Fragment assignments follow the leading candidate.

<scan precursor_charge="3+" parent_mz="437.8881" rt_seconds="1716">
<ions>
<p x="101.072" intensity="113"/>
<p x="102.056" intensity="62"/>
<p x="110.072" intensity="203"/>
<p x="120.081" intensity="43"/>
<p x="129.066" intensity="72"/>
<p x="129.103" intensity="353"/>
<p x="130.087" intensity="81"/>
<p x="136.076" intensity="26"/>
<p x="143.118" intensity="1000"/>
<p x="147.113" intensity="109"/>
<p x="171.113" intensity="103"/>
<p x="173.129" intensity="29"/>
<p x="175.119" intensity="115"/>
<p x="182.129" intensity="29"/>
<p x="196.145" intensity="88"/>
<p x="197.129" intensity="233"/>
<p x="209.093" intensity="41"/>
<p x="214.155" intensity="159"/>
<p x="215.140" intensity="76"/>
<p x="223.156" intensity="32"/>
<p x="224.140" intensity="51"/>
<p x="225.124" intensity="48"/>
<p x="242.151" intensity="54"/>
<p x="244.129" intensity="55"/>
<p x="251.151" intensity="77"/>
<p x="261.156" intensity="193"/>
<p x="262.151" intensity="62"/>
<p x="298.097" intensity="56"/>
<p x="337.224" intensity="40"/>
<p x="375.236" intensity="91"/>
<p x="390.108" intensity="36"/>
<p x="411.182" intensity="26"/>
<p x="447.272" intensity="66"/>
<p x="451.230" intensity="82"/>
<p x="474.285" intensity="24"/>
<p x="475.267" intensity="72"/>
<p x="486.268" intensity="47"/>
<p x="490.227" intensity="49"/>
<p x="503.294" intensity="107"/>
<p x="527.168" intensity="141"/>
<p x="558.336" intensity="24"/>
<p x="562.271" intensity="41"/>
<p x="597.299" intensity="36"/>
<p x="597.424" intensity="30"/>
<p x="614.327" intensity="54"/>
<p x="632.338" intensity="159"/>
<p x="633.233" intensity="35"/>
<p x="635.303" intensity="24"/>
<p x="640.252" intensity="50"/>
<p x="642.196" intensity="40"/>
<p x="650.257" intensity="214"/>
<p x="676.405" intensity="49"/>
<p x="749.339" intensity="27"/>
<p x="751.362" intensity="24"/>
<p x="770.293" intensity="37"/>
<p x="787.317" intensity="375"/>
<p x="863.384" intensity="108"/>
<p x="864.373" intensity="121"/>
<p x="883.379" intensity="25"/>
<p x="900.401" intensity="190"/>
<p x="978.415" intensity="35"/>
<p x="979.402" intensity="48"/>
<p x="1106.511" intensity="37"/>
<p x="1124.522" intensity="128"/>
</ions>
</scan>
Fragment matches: 147.113 = y1 +K, 261.156 = y2 +N, 490.227 = y4 +ND, 650.257 = y5 +C[Carbamidomethyl], 787.317 = y6 +H, 900.401 = y7 +L, 171.113 = b2 +GI, 129.103 = y1-H2O, 130.087 = y1-NH3, 244.129 = y2-NH3, 633.233 = y5-NH3, 770.293 = y6-NH3, 883.379 = y7-NH3, 1124.522 = y9-NH3, 562.271 = y9-H2O++, 143.118 = a2, 214.155 = IQ-CO internal, 223.156 = LH-CO internal, 242.151 = IQ internal, 251.151 = LH internal, 298.097 = HC[Carbamidomethyl] internal, 390.108 = C[Carbamidomethyl]ND internal, 411.182 = LHC[Carbamidomethyl] internal, 527.168 = HC[Carbamidomethyl]ND internal, 101.072 = immonium Q, 110.072 = immonium H
Proposed peptide: GIQILHC[Carbamidomethyl]NDNK (99%)
Modified residues: carbamidomethylation on C7
Calculated mass: 1310.6401 Da
Precursor error: +1.8 ppm
Explained intensity: 62%
Precursor neutral mass: 1310.642 Da
Order not fixed by the main ion series: G1-I2, Q3-I4, N8-D9

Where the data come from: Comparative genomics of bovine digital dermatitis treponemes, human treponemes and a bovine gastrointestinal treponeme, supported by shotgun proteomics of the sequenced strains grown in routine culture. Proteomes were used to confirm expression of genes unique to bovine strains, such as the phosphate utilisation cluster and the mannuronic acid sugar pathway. Experimental condition: organism: Treponema phagedenis; material: cell pellet. Digestion: trypsin. Instrument: Q Exactive.